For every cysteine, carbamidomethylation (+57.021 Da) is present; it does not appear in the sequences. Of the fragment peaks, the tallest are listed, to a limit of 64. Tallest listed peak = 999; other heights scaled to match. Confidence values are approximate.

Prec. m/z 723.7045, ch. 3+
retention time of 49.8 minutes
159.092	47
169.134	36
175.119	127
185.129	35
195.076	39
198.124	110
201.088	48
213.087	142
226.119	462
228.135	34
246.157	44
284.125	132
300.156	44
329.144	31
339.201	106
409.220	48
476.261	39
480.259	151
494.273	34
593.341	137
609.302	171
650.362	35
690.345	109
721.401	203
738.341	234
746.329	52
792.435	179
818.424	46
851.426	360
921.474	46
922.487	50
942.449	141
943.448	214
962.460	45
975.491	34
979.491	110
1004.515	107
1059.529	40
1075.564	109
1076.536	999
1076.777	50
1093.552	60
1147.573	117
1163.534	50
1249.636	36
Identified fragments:
| m/z | ion |
|---|---|
| 175.119 | y_1 |
| 246.157 | y_2 |
| 409.220 | y_3 |
| 480.259 | y_4 |
| 609.302 | y_5 |
| 738.341 | y_6 |
| 851.426 | y_7 |
| 979.491 | y_8 |
| 1076.536 | y_9 |
| 1147.573 | y_10 |
| 494.273 | b_5 |
| 593.341 | b_6 |
| 650.362 | b_7 |
| 721.401 | b_8 |
| 792.435 | b_9 |
| 921.474 | b_10 |
| 1093.552 | b_12 |
| 476.261 | b_5-H2O |
| 1004.515 | b_11-H2O |
| 1075.564 | b_12-H2O |
| 198.124 | int. PQ-CO |
| 201.088 | int. AE |
| 226.119 | int. PQ |
| 228.135 | int. VGA |
| 329.144 | int. GAAE |
| 339.201 | int. PQL |
Call: IGHSVVGAAETAPQLEEAYAR
Match confidence: 0.99
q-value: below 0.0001

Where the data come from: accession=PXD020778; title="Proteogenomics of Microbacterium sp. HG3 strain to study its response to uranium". Sample species: Microbacterium sp. Conditions of this sample: strain: HG3. Digestion was done with trypsin. The data come from Q Exactive HF.